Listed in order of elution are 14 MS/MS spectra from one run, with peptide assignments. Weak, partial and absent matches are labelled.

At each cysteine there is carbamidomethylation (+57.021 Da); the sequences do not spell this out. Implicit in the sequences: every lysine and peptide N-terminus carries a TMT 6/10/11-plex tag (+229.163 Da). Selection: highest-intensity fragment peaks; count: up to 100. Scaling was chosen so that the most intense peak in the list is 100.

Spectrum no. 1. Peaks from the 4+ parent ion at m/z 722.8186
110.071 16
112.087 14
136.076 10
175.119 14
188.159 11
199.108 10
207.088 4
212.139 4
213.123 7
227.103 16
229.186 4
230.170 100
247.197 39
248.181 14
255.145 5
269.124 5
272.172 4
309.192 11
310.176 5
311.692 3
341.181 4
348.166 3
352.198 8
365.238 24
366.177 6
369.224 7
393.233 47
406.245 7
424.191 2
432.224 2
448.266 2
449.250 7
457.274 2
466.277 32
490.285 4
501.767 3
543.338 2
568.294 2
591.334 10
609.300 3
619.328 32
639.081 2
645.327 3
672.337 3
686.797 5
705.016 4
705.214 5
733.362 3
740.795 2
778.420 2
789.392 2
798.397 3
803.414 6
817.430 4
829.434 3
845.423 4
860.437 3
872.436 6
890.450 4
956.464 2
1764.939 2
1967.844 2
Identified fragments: 175.119 [y1 +R]; 272.172 [y2 +P]; 369.224 [y3 +P]; 466.277 [y4 +P]; 311.692 [y5++ +R]; 393.233 [b1 +Y]; 490.285 [b2 +P]; 619.328 [b3 +E]; 845.423 [b5 +PE]; 255.145 [y2-NH3]; 352.198 [y3-NH3]; 448.266 [y4-H2O]; 449.250 [y4-NH3]; 365.238 [a1]; 591.334 [a3]; 817.430 [a5]; 609.300 [int PEPER]; 110.071 [immonium H]; 112.087 [immonium R-NH3]; 136.076 [immonium Y]; 230.170 [intact tag]
Peptide call: YPEPERPSS(ph)RASHS(ph)S(ph)ERPPPR (speculative, 10%) or YPEPERPSS(ph)RAS(ph)HS(ph)SERPPPR (speculative, 10%) or YPEPERPSSRAS(ph)HS(ph)S(ph)ERPPPR (speculative, 10%) or YPEPERPS(ph)S(ph)RASHS(ph)SERPPPR (speculative, 10%)

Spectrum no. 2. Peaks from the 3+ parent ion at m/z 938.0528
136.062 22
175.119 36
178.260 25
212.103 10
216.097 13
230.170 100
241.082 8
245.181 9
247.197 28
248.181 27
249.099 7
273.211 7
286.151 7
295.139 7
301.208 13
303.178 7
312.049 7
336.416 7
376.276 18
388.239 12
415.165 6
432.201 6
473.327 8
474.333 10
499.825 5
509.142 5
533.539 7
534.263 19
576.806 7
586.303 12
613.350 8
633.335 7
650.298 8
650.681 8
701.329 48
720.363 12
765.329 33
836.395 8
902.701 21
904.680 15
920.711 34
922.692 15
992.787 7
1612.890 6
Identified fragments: 175.119 [y1 +R]; 303.178 [y2 +Q]; 534.263 [y5 +SGS]; 633.335 [y6 +V]; 720.363 [y7 +S]; 388.239 [b2 +GT]; 650.298 [b4 +M(ox)D]; 765.329 [b5 +D]; 286.151 [y2-NH3]; 586.303 [b4-CH4SO]; 701.329 [b5-CH4SO]; 230.170 [intact tag]
Peptide call: GTM(ox)DDIS(ph)QEEGSSQGEDSVSGSQR picked at isotope +1 (tentative, 45%) or GTM(ox)DDISQEEGS(ph)SQGEDSVSGSQR picked at isotope +1 (speculative, 20%) or GTM(ox)DDISQEEGSS(ph)QGEDSVSGSQR picked at isotope +1 (speculative, 20%)

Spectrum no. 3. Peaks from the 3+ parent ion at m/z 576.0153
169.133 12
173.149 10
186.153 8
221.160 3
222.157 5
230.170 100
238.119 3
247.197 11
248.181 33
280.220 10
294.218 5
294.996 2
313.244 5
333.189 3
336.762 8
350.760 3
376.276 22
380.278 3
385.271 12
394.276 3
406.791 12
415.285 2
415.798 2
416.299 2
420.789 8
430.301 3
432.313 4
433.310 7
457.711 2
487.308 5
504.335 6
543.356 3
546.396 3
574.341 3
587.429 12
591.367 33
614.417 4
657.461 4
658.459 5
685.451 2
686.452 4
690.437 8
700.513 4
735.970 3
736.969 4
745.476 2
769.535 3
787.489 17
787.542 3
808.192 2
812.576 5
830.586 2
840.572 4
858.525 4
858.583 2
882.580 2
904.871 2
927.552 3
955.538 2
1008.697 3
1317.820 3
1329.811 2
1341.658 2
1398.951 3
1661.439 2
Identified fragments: 376.276 [y1 +K]; 504.335 [y2 +Q]; 591.367 [y3 +S]; 690.437 [y4 +V]; 787.489 [y5 +P]; 858.525 [y6 +A]; 587.429 [b1 +K]; 294.218 [b1++]; 700.513 [b2 +L]; 350.760 [b2++]; 487.308 [y2-NH3]; 574.341 [y3-NH3]; 927.552 [y7-H3PO4]; 769.535 [b3-H3PO4]; 385.271 [b3-H3PO4++]; 840.572 [b4-H3PO4]; 420.789 [b4-H3PO4++]; 230.170 [intact tag]
Peptide call: KLS(ph)APVSQK picked at isotope +1 (good, 90%)
Monoisotopic mass: 1724.0206 Da
Order not fixed by the main ion series: none

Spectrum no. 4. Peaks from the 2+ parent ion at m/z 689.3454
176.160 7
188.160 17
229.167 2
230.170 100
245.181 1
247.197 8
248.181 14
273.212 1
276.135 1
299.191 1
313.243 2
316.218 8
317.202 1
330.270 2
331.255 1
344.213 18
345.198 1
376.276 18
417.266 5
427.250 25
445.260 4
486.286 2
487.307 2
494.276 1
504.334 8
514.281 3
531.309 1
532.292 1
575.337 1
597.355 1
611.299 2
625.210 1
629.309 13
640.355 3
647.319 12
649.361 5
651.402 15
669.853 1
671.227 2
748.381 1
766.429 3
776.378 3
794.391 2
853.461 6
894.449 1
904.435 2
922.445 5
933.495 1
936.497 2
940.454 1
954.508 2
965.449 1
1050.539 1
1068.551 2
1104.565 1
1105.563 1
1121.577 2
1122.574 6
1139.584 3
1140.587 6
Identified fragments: 376.276 [y1 +K]; 504.334 [y2 +Q]; 651.402 [y3 +F]; 766.429 [y4 +D]; 853.461 [y5 +S]; 344.213 [b1 +N]; 487.307 [y2-NH3]; 936.497 [y6-H3PO4]; 427.250 [b2-H3PO4]; 514.281 [b3-H3PO4]; 629.309 [b4-H3PO4]; 776.378 [b5-H3PO4]; 904.435 [b6-H3PO4]; 316.218 [a1]; 640.355 [precursor-H3PO4++]; 230.170 [intact tag]
Peptide call: NT(ph)SDFQK (fair, 75%) or NTS(ph)DFQK (speculative, 20%)

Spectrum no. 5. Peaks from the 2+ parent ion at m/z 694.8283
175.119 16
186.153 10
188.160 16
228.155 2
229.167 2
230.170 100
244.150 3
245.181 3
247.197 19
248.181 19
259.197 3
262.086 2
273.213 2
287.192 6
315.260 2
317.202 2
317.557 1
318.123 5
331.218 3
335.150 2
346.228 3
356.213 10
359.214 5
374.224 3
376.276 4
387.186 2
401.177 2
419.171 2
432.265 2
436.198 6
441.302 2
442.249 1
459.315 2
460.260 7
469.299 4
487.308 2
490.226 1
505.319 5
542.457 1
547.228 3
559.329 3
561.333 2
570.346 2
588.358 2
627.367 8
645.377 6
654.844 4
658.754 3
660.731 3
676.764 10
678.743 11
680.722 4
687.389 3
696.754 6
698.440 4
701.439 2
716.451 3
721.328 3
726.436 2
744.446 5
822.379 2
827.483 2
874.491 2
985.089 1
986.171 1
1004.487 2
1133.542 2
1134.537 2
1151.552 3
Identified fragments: 175.119 [y1 +R]; 335.150 [y2 +C]; 287.192 [b1 +G]; 374.224 [b2 +S]; 487.308 [b3 +L]; 588.358 [b4 +T]; 645.377 [b5 +G]; 744.446 [b6 +V]; 318.123 [y2-NH3]; 547.228 [y4-H3PO4]; 1004.487 [y9-H3PO4]; 356.213 [b2-H2O]; 469.299 [b3-H2O]; 570.346 [b4-H2O]; 627.367 [b5-H2O]; 726.436 [b6-H2O]; 259.197 [a1]; 346.228 [a2]; 459.315 [a3]; 716.451 [a6]; 387.186 [int TGVQ(deam)]; 230.170 [intact tag]
Peptide call: GSLTGVQ(deam)T(ph)CR (fair, 70%) or GSLT(ph)GVQTCR picked at isotope +1 (speculative, 15%)

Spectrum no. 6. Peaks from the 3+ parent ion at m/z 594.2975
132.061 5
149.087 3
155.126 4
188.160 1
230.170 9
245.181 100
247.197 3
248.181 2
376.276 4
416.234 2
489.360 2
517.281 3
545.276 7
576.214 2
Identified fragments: 376.276 [y1 +K]; 489.360 [y2 +L]; 245.181 [y2++]; 416.234 [b2 +EG]; 545.276 [b3 +E]; 517.281 [a3]; 230.170 [intact tag]
Peptide call: EGEPQEES(ph)PLK (tentative, 40%)

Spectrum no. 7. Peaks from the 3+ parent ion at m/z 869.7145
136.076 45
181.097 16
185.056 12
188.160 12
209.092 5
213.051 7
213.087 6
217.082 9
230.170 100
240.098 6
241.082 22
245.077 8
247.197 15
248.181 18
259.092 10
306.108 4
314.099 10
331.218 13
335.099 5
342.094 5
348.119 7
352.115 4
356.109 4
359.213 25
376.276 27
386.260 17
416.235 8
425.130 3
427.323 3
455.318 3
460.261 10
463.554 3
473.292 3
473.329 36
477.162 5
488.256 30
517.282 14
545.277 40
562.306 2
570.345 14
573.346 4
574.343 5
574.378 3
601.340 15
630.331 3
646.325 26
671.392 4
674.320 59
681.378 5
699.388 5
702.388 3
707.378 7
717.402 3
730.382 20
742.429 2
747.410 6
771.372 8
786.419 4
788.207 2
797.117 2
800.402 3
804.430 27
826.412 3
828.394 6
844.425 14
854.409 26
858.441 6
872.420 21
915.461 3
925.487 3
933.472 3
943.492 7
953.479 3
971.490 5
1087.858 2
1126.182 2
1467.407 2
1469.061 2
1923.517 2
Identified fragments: 707.378 [y4]; 804.430 [y5 +P]; 933.472 [y6 +E]; 359.213 [b1 +E]; 416.235 [b2 +G]; 545.277 [b3 +E]; 674.320 [b4 +E]; 771.372 [b5 +P]; 872.420 [b6 +T]; 971.490 [b7 +V]; 217.082 [y2-H2O]; 786.419 [y5-H2O]; 915.461 [y6-H2O]; 854.409 [b6-H2O]; 953.479 [b7-H2O]; 331.218 [a1]; 517.282 [a3]; 646.325 [a4]; 844.425 [a6]; 943.492 [a7]; 570.345 [int PKD]; 699.388 [int EPKD]; 136.076 [immonium Y]; 230.170 [intact tag]
Peptide call: EGEEPTVYS(ph)DEEEPKDES (tentative, 50%) or EGEEPTVY(ph)SDEEEPKDES (tentative, 45%)

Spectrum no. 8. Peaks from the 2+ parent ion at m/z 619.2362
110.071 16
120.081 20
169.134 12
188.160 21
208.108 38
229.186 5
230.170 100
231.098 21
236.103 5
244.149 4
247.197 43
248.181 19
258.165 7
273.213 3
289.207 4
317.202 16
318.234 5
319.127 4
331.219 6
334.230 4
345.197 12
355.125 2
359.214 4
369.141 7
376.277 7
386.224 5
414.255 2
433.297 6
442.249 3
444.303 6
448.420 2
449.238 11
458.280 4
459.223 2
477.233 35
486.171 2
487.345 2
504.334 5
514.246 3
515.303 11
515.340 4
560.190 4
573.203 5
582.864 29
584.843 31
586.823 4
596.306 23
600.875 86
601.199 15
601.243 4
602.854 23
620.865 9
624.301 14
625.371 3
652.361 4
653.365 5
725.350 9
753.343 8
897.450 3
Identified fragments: 231.098 [y2 +PD]; 317.202 [b1 +S]; 477.233 [b2 +C]; 624.301 [b3 +F]; 753.343 [b4 +E]; 459.223 [b2-H2O]; 289.207 [a1]; 449.238 [a2]; 596.306 [a3]; 725.350 [a4]; 120.081 [immonium F]; 230.170 [intact tag]
Peptide call: SCFESS(ph)PD (good, 90%) or SCFES(ph)SPD (speculative, 5%)
Monoisotopic mass: 1236.4573 Da
Termini: one end was not made by the enzyme
Order not fixed by the main ion series: S5-S6, P7-D8

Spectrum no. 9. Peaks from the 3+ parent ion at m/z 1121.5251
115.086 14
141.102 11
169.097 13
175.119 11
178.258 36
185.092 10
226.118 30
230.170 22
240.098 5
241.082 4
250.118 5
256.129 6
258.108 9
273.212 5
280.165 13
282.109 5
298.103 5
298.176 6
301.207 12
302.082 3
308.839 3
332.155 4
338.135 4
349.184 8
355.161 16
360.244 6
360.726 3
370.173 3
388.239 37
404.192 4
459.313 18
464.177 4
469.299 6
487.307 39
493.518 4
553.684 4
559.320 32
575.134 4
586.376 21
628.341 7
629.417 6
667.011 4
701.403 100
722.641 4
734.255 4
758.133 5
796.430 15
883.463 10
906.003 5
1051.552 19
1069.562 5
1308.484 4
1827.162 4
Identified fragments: 175.119 [y1 +R]; 349.184 [y3 +SS]; 559.320 [y5 +PL]; 280.165 [y5++]; 301.207 [b1 +A]; 388.239 [b2 +S]; 487.307 [b3 +V]; 586.376 [b4 +V]; 701.403 [b5 +D]; 332.155 [y3-NH3]; 628.341 [y6-H3PO4]; 796.430 [y8-H3PO4]; 883.463 [y9-H3PO4]; 1051.552 [y11-H3PO4]; 469.299 [b3-H2O]; 273.212 [a1]; 360.244 [a2]; 459.313 [a3]; 141.102 [int PA-CO]; 169.097 [int PA]; 185.092 [int PS]; 226.118 [int PQ]; 240.098 [int QE-H2O]; 256.129 [int SPA]; 258.108 [int QE]; 298.176 [int PLS]; 355.161 [int PQE]; 230.170 [intact tag]
Peptide call: ASVVDPSTESSPAPQEGSEQPASPAS(ph)PLSSR picked at isotope +1 (good, 90%)
Monoisotopic mass: 3360.5561 Da
Order not fixed by the main ion series: P6-S26, P27-L28

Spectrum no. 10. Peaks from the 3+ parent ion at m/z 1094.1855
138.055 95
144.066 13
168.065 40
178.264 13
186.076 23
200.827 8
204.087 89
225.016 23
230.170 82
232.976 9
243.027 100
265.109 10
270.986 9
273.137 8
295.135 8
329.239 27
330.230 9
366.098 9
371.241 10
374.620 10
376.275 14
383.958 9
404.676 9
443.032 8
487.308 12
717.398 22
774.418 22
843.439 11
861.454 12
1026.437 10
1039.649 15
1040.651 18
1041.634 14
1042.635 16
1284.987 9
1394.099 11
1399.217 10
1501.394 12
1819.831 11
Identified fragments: nothing assigned
Peptide call: unassigned

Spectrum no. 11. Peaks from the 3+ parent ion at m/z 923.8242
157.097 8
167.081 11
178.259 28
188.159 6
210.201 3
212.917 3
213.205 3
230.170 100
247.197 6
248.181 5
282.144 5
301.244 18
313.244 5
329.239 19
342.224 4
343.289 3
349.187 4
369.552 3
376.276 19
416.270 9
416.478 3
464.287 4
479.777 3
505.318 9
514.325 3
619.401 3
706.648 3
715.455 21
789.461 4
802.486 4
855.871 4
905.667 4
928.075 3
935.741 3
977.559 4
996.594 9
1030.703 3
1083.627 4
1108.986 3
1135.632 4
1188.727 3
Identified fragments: 376.276 [y1 +K]; 505.318 [y2 +E]; 715.455 [y4 +PL]; 802.486 [y5 +S]; 996.594 [y7 +PP]; 1083.627 [y8 +S]; 329.239 [b1 +V]; 416.270 [b2 +S]; 301.244 [a1]; 282.144 [int PSP]; 230.170 [intact tag]
Peptide call: VSPSKS(ph)PSLS(ph)PSPPSPLEK picked at isotope +1 (tentative, 40%) or VSPSKSPS(ph)LS(ph)PSPPSPLEK picked at isotope +1 (speculative, 10%) or VSPS(ph)KSPSLS(ph)PSPPSPLEK picked at isotope +1 (speculative, 10%) or VSPSKS(ph)PS(ph)LSPSPPSPLEK picked at isotope +1 (speculative, 10%)

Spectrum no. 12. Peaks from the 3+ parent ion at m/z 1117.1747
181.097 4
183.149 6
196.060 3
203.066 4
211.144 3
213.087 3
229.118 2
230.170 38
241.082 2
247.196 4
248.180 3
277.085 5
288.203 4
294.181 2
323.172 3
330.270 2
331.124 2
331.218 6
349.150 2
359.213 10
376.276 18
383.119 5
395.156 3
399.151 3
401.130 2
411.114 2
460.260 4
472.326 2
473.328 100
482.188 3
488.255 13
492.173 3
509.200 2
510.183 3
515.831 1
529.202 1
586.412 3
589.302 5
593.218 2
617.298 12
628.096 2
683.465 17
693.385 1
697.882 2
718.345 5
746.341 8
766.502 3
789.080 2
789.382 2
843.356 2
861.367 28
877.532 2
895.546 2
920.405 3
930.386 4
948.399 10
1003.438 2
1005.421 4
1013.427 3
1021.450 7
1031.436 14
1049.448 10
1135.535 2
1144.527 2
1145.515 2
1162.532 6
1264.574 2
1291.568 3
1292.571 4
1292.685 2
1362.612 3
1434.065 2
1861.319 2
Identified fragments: 376.276 [y1 +K]; 473.328 [y2 +P]; 586.412 [y3 +L]; 683.465 [y4 +P]; 359.213 [b1 +E]; 488.255 [b2 +E]; 617.298 [b3 +E]; 746.341 [b4 +E]; 861.367 [b5 +D]; 948.399 [b6 +S]; 1049.448 [b7 +T]; 1162.532 [b8 +I]; 1291.568 [b9 +E]; 1362.612 [b10 +A]; 766.502 [y5-CH4SO]; 895.546 [y6-CH4SO]; 1292.571 [y21-H2O++]; 843.356 [b5-H2O]; 930.386 [b6-H2O]; 1031.436 [b7-H2O]; 1144.527 [b8-H2O]; 331.218 [a1]; 460.260 [a2]; 589.302 [a3]; 718.345 [a4]; 920.405 [a6]; 1021.450 [a7]; 183.149 [int PL-CO]; 203.066 [int DS]; 211.144 [int PL]; 229.118 [int VE]; 277.085 [int EM(ox)]; 331.124 [int SDQ]; 230.170 [intact tag]
Peptide call: EEEEDSTIEASDQVS(ph)DDTVEM(ox)PLPK picked at isotope +2 (tentative, 40%) or EEEEDSTIEASDQVSDDT(ph)VEM(ox)PLPK picked at isotope +2 (speculative, 30%) or EEEEDSTIEAS(ph)DQVSDDTVEM(ox)PLPK picked at isotope +2 (speculative, 30%)

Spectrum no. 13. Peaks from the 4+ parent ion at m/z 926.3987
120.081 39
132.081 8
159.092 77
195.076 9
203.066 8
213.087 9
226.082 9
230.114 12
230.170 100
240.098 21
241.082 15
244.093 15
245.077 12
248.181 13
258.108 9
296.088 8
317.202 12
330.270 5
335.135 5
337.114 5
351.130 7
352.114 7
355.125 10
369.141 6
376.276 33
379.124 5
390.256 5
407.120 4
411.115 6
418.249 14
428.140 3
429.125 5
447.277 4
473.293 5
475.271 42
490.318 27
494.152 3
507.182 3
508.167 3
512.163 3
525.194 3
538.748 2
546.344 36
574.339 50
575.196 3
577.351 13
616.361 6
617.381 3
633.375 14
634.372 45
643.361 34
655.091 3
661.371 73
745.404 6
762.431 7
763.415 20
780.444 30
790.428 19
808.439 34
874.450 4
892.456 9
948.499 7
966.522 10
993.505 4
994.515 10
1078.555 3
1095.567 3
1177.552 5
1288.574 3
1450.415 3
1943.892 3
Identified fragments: 376.276 [y1 +K]; 490.318 [y2 +N]; 577.351 [y3 +S]; 634.372 [y4 +G]; 763.415 [y5 +E]; 892.456 [y6 +E]; 993.505 [y7 +T]; 317.202 [b1 +S]; 418.249 [b2 +T]; 475.271 [b3 +G]; 574.339 [b4 +V]; 661.371 [b5 +S]; 808.439 [b6 +F]; 994.515 [b7 +W]; 1095.567 [b8 +T]; 473.293 [y2-NH3]; 616.361 [y4-H2O]; 745.404 [y5-H2O]; 874.450 [y6-H2O]; 1177.552 [y9-H3PO4]; 643.361 [b5-H2O]; 790.428 [b6-H2O]; 390.256 [a2]; 447.277 [a3]; 546.344 [a4]; 633.375 [a5]; 780.444 [a6]; 966.522 [a7]; 203.066 [int DS]; 230.114 [int TQ]; 240.098 [int EQ-H2O]; 244.093 [int QD]; 245.077 [int DE]; 258.108 [int EQ]; 120.081 [immonium F]; 159.092 [immonium W]; 230.170 [intact tag]
Peptide call: STGVSFWTQDSDENEQEQQS(ph)DTEEGSNK picked at isotope +2 (tentative, 60%) or STGVSFWTQDS(ph)DEN(deam)EQEQQSDTEEGSNK picked at isotope +1 (speculative, 10%) or STGVSFWTQDS(ph)DENEQEQQSDTEEGSNK picked at isotope +2 (speculative, 10%)

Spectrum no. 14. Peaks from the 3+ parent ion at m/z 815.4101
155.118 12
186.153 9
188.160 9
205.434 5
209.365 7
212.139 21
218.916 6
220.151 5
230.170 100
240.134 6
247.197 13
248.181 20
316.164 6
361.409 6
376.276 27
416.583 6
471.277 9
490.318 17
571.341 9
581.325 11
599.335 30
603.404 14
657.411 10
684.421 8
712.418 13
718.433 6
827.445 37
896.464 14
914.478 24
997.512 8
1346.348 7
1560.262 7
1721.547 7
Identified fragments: 376.276 [y1 +K]; 490.318 [y2 +N]; 603.404 [y3 +L]; 718.433 [y4 +D]; 471.277 [b3 +PGS]; 599.335 [b4 +Q]; 712.418 [b5 +L]; 827.445 [b6 +D]; 914.478 [b7 +S]; 581.325 [b4-H2O]; 896.464 [b7-H2O]; 997.512 [b8-CH4SO]; 571.341 [a4]; 684.421 [a5]; 230.170 [intact tag]
Peptide call: PGSQLDSM(ox)LGSLQS(ph)DLNK (tentative, 50%) or PGSQLDSM(ox)LGS(ph)LQSDLNK (tentative, 45%)

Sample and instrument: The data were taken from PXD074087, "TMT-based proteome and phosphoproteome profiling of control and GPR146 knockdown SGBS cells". This sample is of Homo sapiens origin. Urea lysis, TCEP/chloroacetamide, Lys-C/trypsin digestion, HLB desalting; TiO2 phosphopeptide enrichment; TMT6plex labelling, pooling, high-pH RP fractionation; nLC1000 with 50 cm EasySpray C18, 70 min gradient, Orbitrap Fusion Lumos DDA positive mode, HCD. The sample: strain: SGBS; material: preadipocyte cells; extract: TiO2-enriched phosphopeptides; multiplexed conditions: control and GPR146 knockdown, 3 replicates each. Digestion was done with trypsin. Spectra were acquired by HCD fragmentation; the instrument was Orbitrap Fusion Lumos.